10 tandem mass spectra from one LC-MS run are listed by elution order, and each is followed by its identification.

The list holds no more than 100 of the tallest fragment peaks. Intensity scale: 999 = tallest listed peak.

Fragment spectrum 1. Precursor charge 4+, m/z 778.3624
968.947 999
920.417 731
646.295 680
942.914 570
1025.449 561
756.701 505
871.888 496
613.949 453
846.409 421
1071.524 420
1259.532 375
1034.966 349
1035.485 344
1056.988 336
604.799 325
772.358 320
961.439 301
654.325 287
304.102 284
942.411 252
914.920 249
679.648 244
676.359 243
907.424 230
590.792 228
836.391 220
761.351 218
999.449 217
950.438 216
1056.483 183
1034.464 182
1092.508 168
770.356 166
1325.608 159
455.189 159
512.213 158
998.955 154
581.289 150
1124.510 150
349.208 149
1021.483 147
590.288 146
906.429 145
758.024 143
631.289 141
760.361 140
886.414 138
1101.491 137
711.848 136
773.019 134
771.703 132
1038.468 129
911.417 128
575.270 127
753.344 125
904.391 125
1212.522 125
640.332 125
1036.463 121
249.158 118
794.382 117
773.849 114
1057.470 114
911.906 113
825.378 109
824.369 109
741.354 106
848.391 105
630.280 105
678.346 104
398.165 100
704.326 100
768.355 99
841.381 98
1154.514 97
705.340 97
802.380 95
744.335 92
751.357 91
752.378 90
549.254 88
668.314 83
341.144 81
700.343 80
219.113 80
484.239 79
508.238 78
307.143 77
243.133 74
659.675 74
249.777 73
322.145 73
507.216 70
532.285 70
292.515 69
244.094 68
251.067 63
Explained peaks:
904.391  y7+
1259.532  y10+ +PEE
630.280  y10++
549.254  y13+++ +EEK
871.888  y14++ +P
920.417  y15++ +P
613.949  y15+++
968.947  y16++ +P
646.295  y16+++
1154.514  y21++
590.288  b5+
704.326  b7+ +GG
1101.491  b12+
1038.468  b21++
243.133  y2-H2O+
911.417  y15-H2O++
911.906  y15-NH3++
841.381  b9-NH3+
249.158  a2+
244.094  int GGE
341.144  int PGGE
398.165  int PGGEG
484.239  int PEEK
581.289  int PPEEK
678.346  int PPPEEK
Top candidate: LYQGQGGPGGEGAPPPEEKPEEEQDRDEL via the M+2 peak [high]
Intensity explained: 31%

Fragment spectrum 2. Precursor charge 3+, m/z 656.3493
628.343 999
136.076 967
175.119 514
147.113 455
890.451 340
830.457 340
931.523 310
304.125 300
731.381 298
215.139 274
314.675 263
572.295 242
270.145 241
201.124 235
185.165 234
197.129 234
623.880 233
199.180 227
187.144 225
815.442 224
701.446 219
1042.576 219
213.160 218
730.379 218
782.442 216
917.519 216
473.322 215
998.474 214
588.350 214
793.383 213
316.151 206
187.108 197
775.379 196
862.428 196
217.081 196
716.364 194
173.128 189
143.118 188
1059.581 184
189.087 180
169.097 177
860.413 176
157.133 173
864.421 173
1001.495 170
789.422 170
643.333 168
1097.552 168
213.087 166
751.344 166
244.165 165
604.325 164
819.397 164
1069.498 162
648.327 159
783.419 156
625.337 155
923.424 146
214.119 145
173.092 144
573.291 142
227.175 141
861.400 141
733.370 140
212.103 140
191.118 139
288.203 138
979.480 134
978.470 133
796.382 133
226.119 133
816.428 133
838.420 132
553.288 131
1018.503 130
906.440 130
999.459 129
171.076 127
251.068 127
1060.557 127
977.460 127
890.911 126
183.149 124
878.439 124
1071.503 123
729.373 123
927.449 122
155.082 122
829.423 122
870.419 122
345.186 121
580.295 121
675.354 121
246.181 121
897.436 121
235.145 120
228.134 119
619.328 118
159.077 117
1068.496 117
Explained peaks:
175.119  y1+ +R
473.322  y4+ +GLK
588.350  y5+ +D
931.523  y8+ +TEI
1059.581  y9+ +Q
862.428  y15++
793.383  b7+
775.379  b14++
Top candidate: LKSDTM(ox)TLQTEIDGLKR via the M+2 peak [high]
Intensity explained: 10%

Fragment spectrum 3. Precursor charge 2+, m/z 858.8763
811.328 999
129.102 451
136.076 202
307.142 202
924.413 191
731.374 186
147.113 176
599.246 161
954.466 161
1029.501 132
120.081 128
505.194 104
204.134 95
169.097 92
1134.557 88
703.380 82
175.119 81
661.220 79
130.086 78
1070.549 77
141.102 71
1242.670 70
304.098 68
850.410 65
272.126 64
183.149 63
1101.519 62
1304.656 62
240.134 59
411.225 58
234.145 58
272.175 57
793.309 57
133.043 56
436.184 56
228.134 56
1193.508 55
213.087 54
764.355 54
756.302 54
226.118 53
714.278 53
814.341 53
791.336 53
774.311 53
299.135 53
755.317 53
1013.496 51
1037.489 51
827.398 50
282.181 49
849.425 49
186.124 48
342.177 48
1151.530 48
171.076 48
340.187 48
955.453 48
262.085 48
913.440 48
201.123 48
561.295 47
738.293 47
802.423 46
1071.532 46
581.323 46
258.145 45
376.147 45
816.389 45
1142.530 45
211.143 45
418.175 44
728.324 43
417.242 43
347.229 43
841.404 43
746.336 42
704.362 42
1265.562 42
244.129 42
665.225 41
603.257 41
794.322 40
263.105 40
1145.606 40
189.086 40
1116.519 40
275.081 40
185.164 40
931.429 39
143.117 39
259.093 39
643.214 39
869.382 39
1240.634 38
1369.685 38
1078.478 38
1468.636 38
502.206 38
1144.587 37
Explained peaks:
147.113  y1+ +K
307.142  y2+ +C(cam)
436.184  y3+ +E
599.246  y4+ +Y
714.278  y5+ +D
811.328  y6+ +P
924.413  y7+ +I
1037.489  y8+ +L
1151.530  y9+ +N
1265.562  y10+ +N
189.086  b2+ +ST
791.336  b7+
1116.519  b10+ +IPD
129.102  y1-H2O+
130.086  y1-NH3+
418.175  y3-H2O+
793.309  y6-H2O+
755.317  y12-NH3++
171.076  b2-H2O+
272.126  b3-H2O+
661.220  b6-NH3+
774.311  b7-NH3+
342.177  int NNL
376.147  int PDY
502.206  int C(cam)NNL
505.194  int PDYE
665.225  int PDYEC(cam)
133.043  imm(C(cam))
136.076  imm(Y)
Top candidate: STTC(cam)NNLIPDYEC(cam)K via the M+2 peak [very high]
Intensity explained: 47%

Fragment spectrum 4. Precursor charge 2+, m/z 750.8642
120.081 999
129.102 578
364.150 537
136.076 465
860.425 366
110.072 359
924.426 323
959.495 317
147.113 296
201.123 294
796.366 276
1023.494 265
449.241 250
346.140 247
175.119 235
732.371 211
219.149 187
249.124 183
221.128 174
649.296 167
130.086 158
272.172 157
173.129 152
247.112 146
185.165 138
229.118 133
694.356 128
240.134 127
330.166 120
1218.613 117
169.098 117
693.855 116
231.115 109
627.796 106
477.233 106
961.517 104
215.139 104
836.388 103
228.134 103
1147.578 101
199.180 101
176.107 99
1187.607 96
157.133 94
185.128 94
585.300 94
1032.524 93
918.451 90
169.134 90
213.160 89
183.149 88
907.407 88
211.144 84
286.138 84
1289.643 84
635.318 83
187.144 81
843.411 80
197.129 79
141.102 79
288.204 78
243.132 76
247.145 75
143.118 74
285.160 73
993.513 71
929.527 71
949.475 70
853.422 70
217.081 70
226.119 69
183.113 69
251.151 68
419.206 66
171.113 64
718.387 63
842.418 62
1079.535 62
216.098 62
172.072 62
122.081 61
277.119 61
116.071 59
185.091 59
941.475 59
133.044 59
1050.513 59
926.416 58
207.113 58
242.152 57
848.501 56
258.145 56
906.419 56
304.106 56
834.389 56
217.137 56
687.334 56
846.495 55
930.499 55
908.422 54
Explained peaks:
175.119  y1+ +R
272.172  y2+ +P
419.206  y3+ +M(ox)
649.296  y5+ +TE
796.366  y6+ +F
924.426  y7+ +Q
1023.494  y8+ +V
249.124  b2+ +FT
364.150  b3+ +D
477.233  b4+ +I
585.300  y5-CH4SO+
732.371  y6-CH4SO+
860.425  y7-CH4SO+
906.419  y7-H2O+
907.407  y7-NH3+
959.495  y8-CH4SO+
1187.607  y10-CH4SO+
231.115  b2-H2O+
346.140  b3-H2O+
687.334  b6-NH3+
221.128  a2+
449.241  a4+
330.166  int TDI
120.081  imm(F)
Top candidate: FTDIVQFTEM(ox)PR via the M+1 peak [very high]
Intensity explained: 41%

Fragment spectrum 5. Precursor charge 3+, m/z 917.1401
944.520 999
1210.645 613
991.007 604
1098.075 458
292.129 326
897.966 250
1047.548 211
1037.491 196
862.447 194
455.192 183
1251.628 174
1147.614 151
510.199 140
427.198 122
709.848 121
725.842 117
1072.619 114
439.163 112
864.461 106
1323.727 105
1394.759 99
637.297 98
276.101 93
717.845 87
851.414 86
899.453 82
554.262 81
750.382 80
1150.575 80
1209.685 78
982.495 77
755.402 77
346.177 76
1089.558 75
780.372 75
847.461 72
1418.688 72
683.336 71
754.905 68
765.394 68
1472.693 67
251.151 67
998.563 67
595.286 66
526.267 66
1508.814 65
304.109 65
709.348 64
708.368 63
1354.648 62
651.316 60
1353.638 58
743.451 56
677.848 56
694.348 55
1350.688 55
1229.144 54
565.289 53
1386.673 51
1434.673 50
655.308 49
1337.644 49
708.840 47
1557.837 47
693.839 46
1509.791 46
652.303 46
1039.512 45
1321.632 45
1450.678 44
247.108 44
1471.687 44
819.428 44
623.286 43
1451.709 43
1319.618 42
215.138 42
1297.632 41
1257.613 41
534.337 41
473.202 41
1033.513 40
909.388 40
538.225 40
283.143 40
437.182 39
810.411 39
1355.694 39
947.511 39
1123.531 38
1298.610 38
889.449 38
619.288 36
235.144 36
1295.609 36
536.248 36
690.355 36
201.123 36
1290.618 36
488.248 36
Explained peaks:
534.337  y4+
847.461  y7+ +PSE
944.520  y8+ +P
1072.619  y9+ +K
1209.685  y10+ +H
1394.759  y12+ +GQ
1508.814  y14+ +GG
754.905  y14++
862.447  y16++ +SQ
897.966  y17++ +A
991.007  y18++ +W
1047.548  y19++ +I
1098.075  y20++ +T
1147.614  y21++ +V
1229.144  y22++ +Y
292.129  b3+ +SGF
455.192  b4+ +Y
554.262  b5+ +V
655.308  b6+ +T
1297.632  b12+
1354.648  b13+ +G
810.411  y15-NH3++
889.449  y17-NH3++
982.495  y18-NH3++
1089.558  y20-NH3++
437.182  b4-H2O+
536.248  b5-H2O+
637.297  b6-H2O+
750.382  b7-H2O+
427.198  a4+
526.267  a5+
201.123  int VT
215.138  int TI
755.402  y14++ iso1
Top candidate: SGFYVTIWASQGGGQHKPPSELVFR via the M+1 peak [very high]
Intensity explained: 52%

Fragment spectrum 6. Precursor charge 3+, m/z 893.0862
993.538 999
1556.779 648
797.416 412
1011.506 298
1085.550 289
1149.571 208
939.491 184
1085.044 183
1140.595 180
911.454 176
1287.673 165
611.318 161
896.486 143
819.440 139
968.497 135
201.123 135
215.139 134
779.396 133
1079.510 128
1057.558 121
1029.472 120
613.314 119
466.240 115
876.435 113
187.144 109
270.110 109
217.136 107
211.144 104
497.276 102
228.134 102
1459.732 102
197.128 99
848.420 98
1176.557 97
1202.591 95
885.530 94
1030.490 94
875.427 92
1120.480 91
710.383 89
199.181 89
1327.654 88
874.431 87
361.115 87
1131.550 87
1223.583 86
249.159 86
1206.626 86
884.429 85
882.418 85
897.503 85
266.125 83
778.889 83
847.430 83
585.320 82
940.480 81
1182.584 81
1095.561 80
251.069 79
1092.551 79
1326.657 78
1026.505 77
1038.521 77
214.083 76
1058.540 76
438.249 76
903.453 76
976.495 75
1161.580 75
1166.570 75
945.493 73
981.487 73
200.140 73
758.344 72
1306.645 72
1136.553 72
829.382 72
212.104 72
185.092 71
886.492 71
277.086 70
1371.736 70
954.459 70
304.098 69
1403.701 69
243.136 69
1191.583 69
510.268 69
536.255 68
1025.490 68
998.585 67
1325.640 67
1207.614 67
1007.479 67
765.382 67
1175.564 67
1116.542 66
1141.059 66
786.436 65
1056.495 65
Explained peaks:
510.268  y4+
611.318  y5+ +T
710.383  y6+ +V
797.416  y7+ +S
896.486  y8+ +V
993.538  y9+ +P
497.276  y9++
1140.595  y10+ +F
1287.673  y11+ +F
1459.732  y13+ +GD
1556.779  y14+ +P
778.889  y14++
847.430  y15++ +H
911.454  y17++ +AG
1011.506  y19++ +SI
1085.044  y20++ +F
1149.571  y21++ +E
1120.480  b11+
779.396  y7-H2O+
976.495  y9-NH3+
1141.059  y21-NH3++
214.083  b3-H2O+
361.115  b4-H2O+
197.128  int PV
201.123  int SI
266.125  int AGH
270.110  int PGD
277.086  int M(ox)E
1085.550  y20++ iso1
Top candidate: SGSM(ox)EFSIAGHPGDFFPVSVTFTSR via the M+1 peak [very high]
Intensity explained: 47%

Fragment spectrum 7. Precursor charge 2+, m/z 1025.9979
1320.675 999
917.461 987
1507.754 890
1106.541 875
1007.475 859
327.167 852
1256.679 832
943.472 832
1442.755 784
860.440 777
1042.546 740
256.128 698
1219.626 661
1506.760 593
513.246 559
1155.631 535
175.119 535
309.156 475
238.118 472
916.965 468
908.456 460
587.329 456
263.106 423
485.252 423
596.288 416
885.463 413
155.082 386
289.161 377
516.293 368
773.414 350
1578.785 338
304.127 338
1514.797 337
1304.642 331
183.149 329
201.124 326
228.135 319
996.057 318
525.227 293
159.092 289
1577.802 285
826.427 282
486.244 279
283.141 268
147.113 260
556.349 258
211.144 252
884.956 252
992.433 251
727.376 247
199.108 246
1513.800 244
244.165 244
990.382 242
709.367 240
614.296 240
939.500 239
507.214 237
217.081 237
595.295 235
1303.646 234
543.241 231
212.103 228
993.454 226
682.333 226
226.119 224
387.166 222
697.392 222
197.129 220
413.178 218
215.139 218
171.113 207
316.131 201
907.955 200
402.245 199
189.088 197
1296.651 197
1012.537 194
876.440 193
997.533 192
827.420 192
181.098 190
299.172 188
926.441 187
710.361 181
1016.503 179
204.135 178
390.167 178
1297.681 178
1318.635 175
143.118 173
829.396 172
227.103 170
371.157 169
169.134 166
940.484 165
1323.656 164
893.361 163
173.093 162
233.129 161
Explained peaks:
175.119  y1+ +R
289.161  y2+ +N
402.245  y3+ +I
516.293  y4+ +N
587.329  y5+ +A
773.414  y6+ +W
860.440  y7+ +S
1007.475  y8+ +M(ox)
1106.541  y9+ +V
1219.626  y10+ +L
1320.675  y11+ +T
1506.760  y12+ +W
1577.802  y13+ +A
916.965  y16++ +PGT
217.081  b2+ +SE
371.157  b4+ +PG
543.241  b6+ +TA
943.472  y8-CH4SO+
1042.546  y9-CH4SO+
1155.631  y10-CH4SO+
1256.679  y11-CH4SO+
1303.646  y11-NH3+
1442.755  y12-CH4SO+
1513.800  y13-CH4SO+
884.956  y16-CH4SO++
907.955  y16-H2O++
908.456  y16-NH3++
525.227  b6-H2O+
189.088  a2+
1016.503  p-NH3++
238.118  int PGT-H2O
256.128  int PGT
299.172  int ANI
327.167  int PGTA
485.252  int WANI
513.246  int PGTAW
614.296  int PGTAWT
159.092  imm(W)
885.463  y16-CH4SO++ iso1
917.461  y16++ iso1
1304.642  y11-NH3+ iso1
1507.754  y12+ iso1
1514.797  y13-CH4SO+ iso1
Top candidate: SEPGTAWTLVM(ox)SWANINR via the M+2 peak [very high]
Intensity explained: 61%

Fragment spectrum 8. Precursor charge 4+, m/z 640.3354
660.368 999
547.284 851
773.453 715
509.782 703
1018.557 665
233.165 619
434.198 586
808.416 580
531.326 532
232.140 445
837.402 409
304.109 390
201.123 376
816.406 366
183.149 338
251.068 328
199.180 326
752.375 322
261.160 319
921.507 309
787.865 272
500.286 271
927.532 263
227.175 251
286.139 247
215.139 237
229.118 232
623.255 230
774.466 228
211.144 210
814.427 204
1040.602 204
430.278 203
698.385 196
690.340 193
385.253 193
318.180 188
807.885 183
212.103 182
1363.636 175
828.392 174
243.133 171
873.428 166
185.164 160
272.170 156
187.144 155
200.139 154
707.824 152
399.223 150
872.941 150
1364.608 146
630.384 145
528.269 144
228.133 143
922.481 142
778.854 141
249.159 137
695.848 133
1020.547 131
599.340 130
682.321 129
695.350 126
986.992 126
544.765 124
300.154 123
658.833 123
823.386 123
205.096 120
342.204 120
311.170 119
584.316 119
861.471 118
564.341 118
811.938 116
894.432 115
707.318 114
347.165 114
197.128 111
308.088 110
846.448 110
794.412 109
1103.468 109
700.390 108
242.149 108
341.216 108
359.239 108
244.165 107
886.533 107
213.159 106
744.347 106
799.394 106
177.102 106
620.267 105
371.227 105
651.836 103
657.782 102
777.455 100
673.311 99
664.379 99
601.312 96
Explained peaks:
544.765  y9++
601.312  y10++ +L
651.836  y11++ +T
695.350  y12++ +S
752.375  y13++ +N
816.406  y14++ +Q
872.941  y15++ +I
986.992  y17++ +DI
286.139  b3+ +AVD
399.223  b4+ +I
807.885  y14-NH3++
371.227  a4+
695.848  y12++ iso1
Top candidate: AVDILADIIQNSTLGEAEIERER via the M+3 peak [high]
Intensity explained: 10%

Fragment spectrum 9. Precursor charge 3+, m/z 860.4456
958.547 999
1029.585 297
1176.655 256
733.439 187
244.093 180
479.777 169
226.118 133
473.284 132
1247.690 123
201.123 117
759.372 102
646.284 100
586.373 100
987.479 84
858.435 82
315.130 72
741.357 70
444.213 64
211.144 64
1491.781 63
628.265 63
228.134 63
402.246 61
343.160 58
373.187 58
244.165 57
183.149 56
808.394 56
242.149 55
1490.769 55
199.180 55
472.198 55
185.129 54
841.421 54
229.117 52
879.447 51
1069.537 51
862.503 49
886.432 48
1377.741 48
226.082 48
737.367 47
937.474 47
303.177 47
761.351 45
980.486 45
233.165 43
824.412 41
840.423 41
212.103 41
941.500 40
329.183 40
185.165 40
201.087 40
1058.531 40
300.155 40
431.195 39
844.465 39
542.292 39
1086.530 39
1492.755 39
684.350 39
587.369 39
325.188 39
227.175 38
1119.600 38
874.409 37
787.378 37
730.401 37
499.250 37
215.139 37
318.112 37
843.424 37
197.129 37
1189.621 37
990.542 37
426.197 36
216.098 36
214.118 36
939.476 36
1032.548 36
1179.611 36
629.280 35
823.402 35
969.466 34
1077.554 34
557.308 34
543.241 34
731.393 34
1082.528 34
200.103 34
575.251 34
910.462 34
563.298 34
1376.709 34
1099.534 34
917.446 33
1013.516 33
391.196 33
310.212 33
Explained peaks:
303.177  y2+ +QR
402.246  y3+ +V
473.284  y4+ +A
586.373  y5+ +L
733.439  y6+ +F
958.547  y8+ +PQ
479.777  y8++
1029.585  y9+ +A
1176.655  y10+ +F
1247.690  y11+ +A
1490.769  y13+ +NE
201.123  b2+ +SL
329.183  b3+ +Q
444.213  b4+ +D
575.251  b5+ +M
646.284  b6+ +A
759.372  b7+ +L
858.435  b8+ +V
987.479  b9+ +E
844.465  y7-NH3+
737.367  y13-NH3++
1179.611  y21-H2O++
426.197  b4-H2O+
741.357  b7-H2O+
840.423  b8-H2O+
841.421  b8-NH3+
969.466  b9-H2O+
1069.537  b10-NH3+
185.129  int AL
201.087  int EA
214.118  int VN
216.098  int QD-CO
226.118  int PQ
228.134  int VQ
229.117  int VE
242.149  int LQ
244.093  int QD
315.130  int NEA
318.112  int DMA
343.160  int EVN
373.187  int PQF
431.195  int DMAL
557.308  int PQFLA
1491.781  y13+ iso1
Top candidate: SLQDMALVEVNEAFAPQFLAVQR via the M+3 peak [high]
Intensity explained: 66%

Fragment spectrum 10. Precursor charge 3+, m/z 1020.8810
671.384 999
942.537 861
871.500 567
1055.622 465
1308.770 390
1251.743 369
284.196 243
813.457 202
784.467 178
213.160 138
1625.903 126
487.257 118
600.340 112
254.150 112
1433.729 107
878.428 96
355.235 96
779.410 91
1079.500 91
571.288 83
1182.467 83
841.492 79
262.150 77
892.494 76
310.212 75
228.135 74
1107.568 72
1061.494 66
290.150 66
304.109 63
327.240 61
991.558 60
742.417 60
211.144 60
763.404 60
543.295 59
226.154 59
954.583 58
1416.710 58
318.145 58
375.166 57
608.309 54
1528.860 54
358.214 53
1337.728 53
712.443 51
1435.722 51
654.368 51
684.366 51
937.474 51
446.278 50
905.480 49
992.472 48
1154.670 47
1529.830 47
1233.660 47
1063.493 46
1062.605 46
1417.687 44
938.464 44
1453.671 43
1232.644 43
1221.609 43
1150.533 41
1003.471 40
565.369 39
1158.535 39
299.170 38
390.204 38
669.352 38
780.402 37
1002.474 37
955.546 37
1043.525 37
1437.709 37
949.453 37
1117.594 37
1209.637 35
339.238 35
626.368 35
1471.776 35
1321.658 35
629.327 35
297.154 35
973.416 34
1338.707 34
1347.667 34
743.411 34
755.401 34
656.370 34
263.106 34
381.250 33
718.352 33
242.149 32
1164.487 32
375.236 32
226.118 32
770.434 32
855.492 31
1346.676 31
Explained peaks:
262.150  y2+ +SR
375.236  y3+ +L
446.278  y4+ +A
671.384  y6+ +PQ
784.467  y7+ +L
871.500  y8+ +S
942.537  y9+ +A
1055.622  y10+ +I
1154.670  y11+ +V
1251.743  y12+ +P
626.368  y12++
1308.770  y13+ +G
1528.860  y15+ +GY
1625.903  y16+ +P
813.457  y16++
213.160  b2+ +LV
284.196  b3+ +A
355.235  b4+ +A
565.369  b6+ +PL
712.443  b7+ +F
841.492  b8+ +E
954.583  b9+ +L
1232.644  b11+ +YD
1346.676  b12+ +N
1433.729  b13+ +S
358.214  y3-NH3+
654.368  y6-NH3+
905.480  y18-NH3++
1416.710  b13-NH3+
327.240  a4+
211.144  int PL
226.118  int PQ
242.149  int VAA
254.150  int GPV
297.154  int PQA
310.212  int PVI
318.145  int PGY
375.166  int PGYG
381.250  int PVIA
390.204  int LFE
487.257  int PLFE
571.288  int PGYGPV
600.340  int PLFEL
763.404  int PLFELY
1347.667  b12+ iso1
Top candidate: LVAAPLFELYDNSPGYGPVIASLPQALSR via the M+2 peak [high]; alternatively LVAAPLFELYDN(deam)SPGYGPVIASLPQALSR via the M+1 peak [very low]
Deamidation and a 13C precursor both add about 1 Da.
Intensity explained: 71%

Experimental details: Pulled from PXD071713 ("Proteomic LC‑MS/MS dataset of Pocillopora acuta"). This sample is of Pocillopora acuta origin. Sample details: material: whole larvae (pool of 10); time: stage 4 settler. The sample was digested using trypsin. Mass spectrometer: Q Exactive HF. Fragmentation method: HCD.